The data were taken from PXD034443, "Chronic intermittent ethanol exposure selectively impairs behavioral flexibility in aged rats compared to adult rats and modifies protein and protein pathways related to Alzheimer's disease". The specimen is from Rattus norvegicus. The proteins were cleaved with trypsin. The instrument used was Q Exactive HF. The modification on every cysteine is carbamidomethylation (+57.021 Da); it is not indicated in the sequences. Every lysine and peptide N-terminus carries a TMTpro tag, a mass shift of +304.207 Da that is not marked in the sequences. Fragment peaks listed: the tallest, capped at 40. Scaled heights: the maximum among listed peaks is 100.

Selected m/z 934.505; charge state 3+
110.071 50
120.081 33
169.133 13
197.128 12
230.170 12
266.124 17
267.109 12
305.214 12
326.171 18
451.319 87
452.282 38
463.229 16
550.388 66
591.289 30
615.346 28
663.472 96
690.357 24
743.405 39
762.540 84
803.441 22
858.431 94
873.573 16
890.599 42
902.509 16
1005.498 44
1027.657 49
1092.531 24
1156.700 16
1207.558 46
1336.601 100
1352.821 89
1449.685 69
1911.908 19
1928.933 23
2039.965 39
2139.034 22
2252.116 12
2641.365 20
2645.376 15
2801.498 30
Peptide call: FYQDFSDEIPVEHQVLVK - 99%
Calculated monoisotopic mass: 2800.4933 Da; Explained intensity: 93%; Bonds covered: 16 of 17; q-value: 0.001; Protein match: Secretory carrier-associated membrane protein 4 (Scamp4, Q9ET20); Measured neutral mass: 2800.493 Da
Peak identities:
451.319 y1
550.388 y2
663.472 y3
762.540 y4
890.599 y5
1027.657 y6
1156.700 y7
1352.821 y9
452.282 b1
615.346 b2
743.405 b3
858.431 b4
1005.498 b5
1092.531 b6
1207.558 b7
1336.601 b8
1449.685 b9
1911.908 b13
2039.965 b14
2139.034 b15
2252.116 b16
873.573 y5-NH3
2801.498 prec
169.133 internal-PV-CO
197.128 internal-PV
266.124 internal-HQ
267.109 internal-EH
326.171 internal-PVE
463.229 internal-PVEH
591.289 internal-PVEHQ
690.357 internal-PVEHQV
110.071 imm. H
120.081 imm. F
305.214 cleaved tag